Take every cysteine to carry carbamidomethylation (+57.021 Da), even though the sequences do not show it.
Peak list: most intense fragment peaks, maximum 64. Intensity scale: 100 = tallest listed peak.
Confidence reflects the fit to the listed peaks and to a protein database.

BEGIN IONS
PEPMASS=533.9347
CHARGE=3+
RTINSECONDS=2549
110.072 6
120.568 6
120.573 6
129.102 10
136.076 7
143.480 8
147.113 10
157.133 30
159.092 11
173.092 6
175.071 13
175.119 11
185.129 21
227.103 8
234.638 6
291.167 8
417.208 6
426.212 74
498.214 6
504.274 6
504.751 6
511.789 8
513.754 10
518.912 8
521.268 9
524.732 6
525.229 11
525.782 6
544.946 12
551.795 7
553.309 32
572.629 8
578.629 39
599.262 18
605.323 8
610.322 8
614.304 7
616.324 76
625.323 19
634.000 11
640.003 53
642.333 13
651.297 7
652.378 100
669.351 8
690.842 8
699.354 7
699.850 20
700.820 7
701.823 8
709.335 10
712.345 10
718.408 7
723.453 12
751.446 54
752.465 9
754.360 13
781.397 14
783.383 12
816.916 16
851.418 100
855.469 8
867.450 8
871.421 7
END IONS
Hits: {"(+26.02)-RREYWALTYCR": "very low, 30%"}
Assigned peaks: {"136.076": "imm(Y)", "159.092": "imm(W)", "175.119": "y(1)", "234.638": "b(3)++", "498.214": "y(3)", "551.795": "b(8)++", "599.262": "y(4)", "614.304": "b(4)-NH3", "700.820": "y(10)-NH3++", "709.335": "y(10)++", "712.345": "y(5)", "783.383": "y(6)", "871.421": "b(6)-NH3"}

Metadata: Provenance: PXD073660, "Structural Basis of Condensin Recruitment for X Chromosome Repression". The material is from Caenorhabditis elegans. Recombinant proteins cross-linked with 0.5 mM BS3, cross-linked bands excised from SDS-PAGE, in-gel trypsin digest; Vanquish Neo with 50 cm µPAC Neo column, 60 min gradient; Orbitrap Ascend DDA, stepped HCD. Sample conditions: treatment: BS3 cross-linking; dose: 0.5 mM BS3; extract: in-gel trypsin digest of cross-linked bands. Peptides were produced with trypsin as the protease. MS instrument: Orbitrap Ascend.